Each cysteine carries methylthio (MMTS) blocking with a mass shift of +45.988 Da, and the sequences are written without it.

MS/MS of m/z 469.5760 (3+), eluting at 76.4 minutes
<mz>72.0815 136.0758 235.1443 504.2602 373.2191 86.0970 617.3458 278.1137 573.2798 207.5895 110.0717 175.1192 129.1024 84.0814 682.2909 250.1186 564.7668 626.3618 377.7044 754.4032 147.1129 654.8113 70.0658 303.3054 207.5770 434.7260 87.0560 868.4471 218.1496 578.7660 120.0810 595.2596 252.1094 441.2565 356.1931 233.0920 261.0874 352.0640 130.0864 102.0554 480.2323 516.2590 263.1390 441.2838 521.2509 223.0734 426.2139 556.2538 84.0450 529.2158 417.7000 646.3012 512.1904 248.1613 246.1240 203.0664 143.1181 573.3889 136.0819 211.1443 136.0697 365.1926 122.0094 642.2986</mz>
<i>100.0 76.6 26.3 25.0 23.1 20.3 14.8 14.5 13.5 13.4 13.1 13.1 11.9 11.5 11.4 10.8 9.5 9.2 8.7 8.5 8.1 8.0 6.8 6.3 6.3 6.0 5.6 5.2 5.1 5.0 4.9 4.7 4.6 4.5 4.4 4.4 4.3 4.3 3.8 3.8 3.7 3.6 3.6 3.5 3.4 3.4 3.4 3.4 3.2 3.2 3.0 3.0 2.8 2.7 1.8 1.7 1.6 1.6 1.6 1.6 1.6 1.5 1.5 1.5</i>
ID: KQLAAGGVSDCLAK, 0.99
Modifications: only the fixed ones
Molecular formula: C58H103N17O19S2
Error: +0.3 ppm
Explained intensity: 34%
Backbone bonds with an ion: 7 of 13
Protein's organism: Mus musculus
Residues whose order the peaks leave open: K1-A4, A5-G7, C11-L12
What each peak is:
72.0815 → Imm-V
84.0450 → Imm-Q-NH3
84.0814 → Imm-K-NH3
86.0970 → Imm-L/I
120.0810 → b(2)-H2O 2+
129.1024 → y(1)-H2O
130.0864 → y(1)-NH3
147.1129 → y(1)
218.1496 → y(2)
352.0640 → internal SDC
441.2838 → b(4)
480.2323 → y(4)
595.2596 → y(5)
626.3618 → b(7)
682.2909 → y(6)

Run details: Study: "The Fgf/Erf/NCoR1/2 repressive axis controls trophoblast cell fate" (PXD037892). This sample is of Mus musculus origin. Sample details: strain: TSGFP trophoblast stem cell line; material: trophoblast stem cells; genotype: Tbl1x-3xFlag overexpression; treatment: PD0325901; dose: 3 µM; extract: anti-FLAG co-immunoprecipitation of nuclear extract, on-bead digest; method: Q Exactive HF. Protein cleavage by trypsin. Tandem mass spectra were obtained by HCD.